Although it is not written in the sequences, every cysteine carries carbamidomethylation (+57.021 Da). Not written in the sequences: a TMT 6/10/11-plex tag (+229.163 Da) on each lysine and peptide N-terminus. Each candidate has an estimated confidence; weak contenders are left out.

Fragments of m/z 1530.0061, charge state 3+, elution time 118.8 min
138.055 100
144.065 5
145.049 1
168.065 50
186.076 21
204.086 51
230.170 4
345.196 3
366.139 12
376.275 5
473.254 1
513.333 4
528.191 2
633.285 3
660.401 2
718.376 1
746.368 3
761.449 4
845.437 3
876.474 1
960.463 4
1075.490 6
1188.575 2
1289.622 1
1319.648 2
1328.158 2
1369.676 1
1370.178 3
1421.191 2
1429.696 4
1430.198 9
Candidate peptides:
1) DQCIVDDITYNVNDTFHK, glycosylated (about 1931 Da of glycan, composition uncertain), taking the precursor as the M+2 isotope peak - 90%
Peak identities: 138.055 [HexNAc fragment oxonium], 204.086 [HexNAc oxonium], 168.065 [HexNAc-2H2O oxonium], 186.076 [HexNAc-H2O oxonium], 366.139 [HexHexNAc oxonium], 1430.198 [Y1++ isotope], 1075.490 [b7], 144.065 [HexNAc fragment oxonium], 376.275 [y1], 960.463 [b6], 513.333 [y2], 761.449 [y4], 1429.696 [Y1++], 230.170 [tag ion], 345.196 [b1], 746.368 [b4], 633.285 [b3], 845.437 [b5], 1328.158 [Y0++], 1188.575 [b8], 528.191 [Hex2HexNAc oxonium], 660.401 [y3], 473.254 [b2], 876.474 [y5], 1289.622 [b9], 718.376 [a4]

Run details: Derived from Mus musculus. Sample details: material: primary lung fibroblasts; tmt channels: control, hypoosmotic, hyperosmotic, low temperature, high temperature (duplicates) mixed in one run. The proteins had been digested by trypsin. MS instrument: Q Exactive | fragmentation: HCD.